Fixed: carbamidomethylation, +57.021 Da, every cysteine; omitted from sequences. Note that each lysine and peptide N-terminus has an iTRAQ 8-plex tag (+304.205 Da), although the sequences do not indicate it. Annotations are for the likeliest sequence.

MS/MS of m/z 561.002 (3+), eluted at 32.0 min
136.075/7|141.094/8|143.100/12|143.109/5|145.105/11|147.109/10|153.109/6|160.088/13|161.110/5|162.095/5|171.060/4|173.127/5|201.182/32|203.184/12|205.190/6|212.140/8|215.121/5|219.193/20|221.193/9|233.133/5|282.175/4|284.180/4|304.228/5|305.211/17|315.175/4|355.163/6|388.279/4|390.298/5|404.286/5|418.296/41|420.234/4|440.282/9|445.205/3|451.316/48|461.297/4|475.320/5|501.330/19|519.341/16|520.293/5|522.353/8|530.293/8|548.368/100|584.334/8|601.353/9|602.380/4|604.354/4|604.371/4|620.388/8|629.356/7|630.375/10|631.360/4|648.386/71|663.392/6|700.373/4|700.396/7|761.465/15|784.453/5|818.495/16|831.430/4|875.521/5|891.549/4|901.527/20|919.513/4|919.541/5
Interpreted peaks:
451.316: y1
548.368: y2
663.392: y3
418.296: b1
519.341: b2
648.386: b3
761.465: b4
818.495: b5
919.541: b6
501.330: b2-H2O
630.375: b3-H2O
901.527: b6-H2O
390.298: a1
620.388: a3
305.211: whole tag
Possible peptides: {"LTELGTVDPK": 0.99}
Molecular formula: C61[13C]14H129N17[15N]2O23
Explained intensity: 54%
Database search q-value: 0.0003
Taxon: Mus musculus
Observed mass: 1679.984 Da
Order not shown by the fragments: none

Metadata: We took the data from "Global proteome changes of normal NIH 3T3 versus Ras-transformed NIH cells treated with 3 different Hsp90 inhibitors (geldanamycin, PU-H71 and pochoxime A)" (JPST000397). Sample: Mus musculus. The sample: material: cultured fibroblast cells; time: 24 h treatment; medium: DMEM with 10% fetal bovine serum; mixed in run: normal NIH-3T3 and Ras-transformed NIH-3T3 cells treated with vehicle (DMSO), geldanamycin, PU-H71 or pochoxime A. Proteins were cut into peptides with trypsin. For these measurements the instrument was TripleTOF 5600.